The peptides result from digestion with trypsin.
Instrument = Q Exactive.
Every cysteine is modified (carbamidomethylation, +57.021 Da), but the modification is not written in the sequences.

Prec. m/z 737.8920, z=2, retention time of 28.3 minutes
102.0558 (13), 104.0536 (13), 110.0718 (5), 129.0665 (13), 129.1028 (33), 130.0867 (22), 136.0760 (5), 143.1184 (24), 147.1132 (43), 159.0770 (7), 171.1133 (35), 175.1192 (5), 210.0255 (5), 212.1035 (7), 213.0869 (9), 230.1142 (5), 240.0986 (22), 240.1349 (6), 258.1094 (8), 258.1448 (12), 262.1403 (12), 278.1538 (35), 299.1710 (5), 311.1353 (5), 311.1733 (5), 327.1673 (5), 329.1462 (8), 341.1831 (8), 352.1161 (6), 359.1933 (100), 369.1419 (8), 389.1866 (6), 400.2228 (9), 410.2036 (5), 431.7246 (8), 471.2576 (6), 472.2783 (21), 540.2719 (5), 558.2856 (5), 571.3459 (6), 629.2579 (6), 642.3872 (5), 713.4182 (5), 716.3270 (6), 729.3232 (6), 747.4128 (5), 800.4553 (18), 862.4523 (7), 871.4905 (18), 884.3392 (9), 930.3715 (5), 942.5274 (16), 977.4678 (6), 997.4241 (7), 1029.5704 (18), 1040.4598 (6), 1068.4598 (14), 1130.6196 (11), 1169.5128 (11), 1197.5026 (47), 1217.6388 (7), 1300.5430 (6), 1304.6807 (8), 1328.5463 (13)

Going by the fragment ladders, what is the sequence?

A precursor at m/z 737.8920 with charge 2+ means a neutral mass of 1473.769 Da.

y ladder as read from the C-terminus, with water plus a proton (19.018) as the base:
y1 147.1132: +128.0954 = K
y2 262.1403: +115.0271 = D
y3 359.1933: +97.0530 = P
y4 472.2783: +113.0850 = L/I
y5 571.3459: +99.0676 = V
y6 642.3872: +71.0413 = A
y7 713.4182: +71.0310 = A
y8 800.4553: +87.0371 = S
y9 871.4905: +71.0352 = A
y10 942.5274: +71.0369 = A
y? 1217.6388: +275.1114 = possibly F + Q, or K + M(+15.99), or M(+15.99) + Q
y? 1304.6807: +87.0419 = S
MH+ - last y ion: 170.10 = possibly A + V, or G + L/I

From the N-terminus, the b series, with one proton (1.007) as its origin:
b2 171.1133: +170.1060 = possibly A + V, or G + L/I
b3 258.1448: +87.0315 = S

Result: [170.1060 Da]S[275.1114 Da]AASAAVLPDK, incomplete where a mass is shown. Leu and Ile weigh the same, so both are written L.

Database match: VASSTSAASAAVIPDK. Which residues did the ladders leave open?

170.1060 Da is VA, whose residues add up to 170.106.
275.1114 Da is STS, whose residues add up to 275.112.
Calculated mass 1473.767 Da; observed 1473.769 Da.

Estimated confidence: high
Peaks accounted for: y(1) = 147.1132; y(2) = 262.1403; y(3) = 359.1933; y(4) = 472.2783; y(5) = 571.3459; y(6) = 642.3872; y(7) = 713.4182; y(8) = 800.4553; y(9) = 871.4905; y(10) = 942.5274; y(13) = 1217.6388; y(14) = 1304.6807; b(2) = 171.1133; b(3) = 258.1448; y(1)-H2O = 129.1028; y(1)-NH3 = 130.0867; y(3)-H2O = 341.1831; b(3)-H2O = 240.1349; b(4)-H2O = 327.1673; a(2) = 143.1184; internal AS = 159.0770; internal SAA-H2O = 212.1035; internal PD = 213.0869; internal SAA = 230.1142